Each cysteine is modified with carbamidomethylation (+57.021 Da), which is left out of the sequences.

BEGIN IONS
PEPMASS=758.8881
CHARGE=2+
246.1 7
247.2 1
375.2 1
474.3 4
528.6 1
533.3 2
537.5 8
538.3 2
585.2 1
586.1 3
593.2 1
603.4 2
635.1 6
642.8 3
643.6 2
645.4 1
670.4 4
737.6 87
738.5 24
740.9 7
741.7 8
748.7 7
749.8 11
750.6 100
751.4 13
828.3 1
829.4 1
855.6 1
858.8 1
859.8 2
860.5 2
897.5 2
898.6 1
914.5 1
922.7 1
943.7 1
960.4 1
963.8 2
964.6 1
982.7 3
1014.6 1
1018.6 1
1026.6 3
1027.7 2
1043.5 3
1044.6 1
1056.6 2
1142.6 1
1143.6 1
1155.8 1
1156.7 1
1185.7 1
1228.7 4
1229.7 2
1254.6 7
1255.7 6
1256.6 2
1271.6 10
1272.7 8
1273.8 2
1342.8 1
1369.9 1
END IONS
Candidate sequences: {"(carb)-ASLENSLREVEAR": "85%"}
Molecular formula: C61H105N21O24 | Calculated monoisotopic mass: 1515.7641 Da | Intensity explained: 18% | Backbone bonds with an ion: 3 of 12 | Order taken from the database: A1-E4, N5-E9, V10-E11, A12-R13
Fragment ions:
y_2 246.1
y_4 474.3
y_9^2 537.5
b_9 1043.5
b_11 1271.6
y_9-17 1056.6
b_9-17 1026.6
b_11-17 1254.6
parent-18^2 749.8
b_9-17 M+1 1027.7
b_9 M+1 1044.6
b_11-17 M+1 1255.7
b_11 M+1 1272.7

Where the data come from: The study covers Homo sapiens and Mus musculus. The study asks how polyglutamine-expanded huntingtin disrupts translation, leading to ribosome pausing, collisions and eIF5A depletion in Huntington's disease models. Proteomics was done on isolated polysomes, including RNase-digested polysomes, and on detergent-resistant aggregate fractions from HD mouse brain and cultured cells. The digesting enzyme was trypsin. The fragment scans are low resolution (about ±0.5 m/z).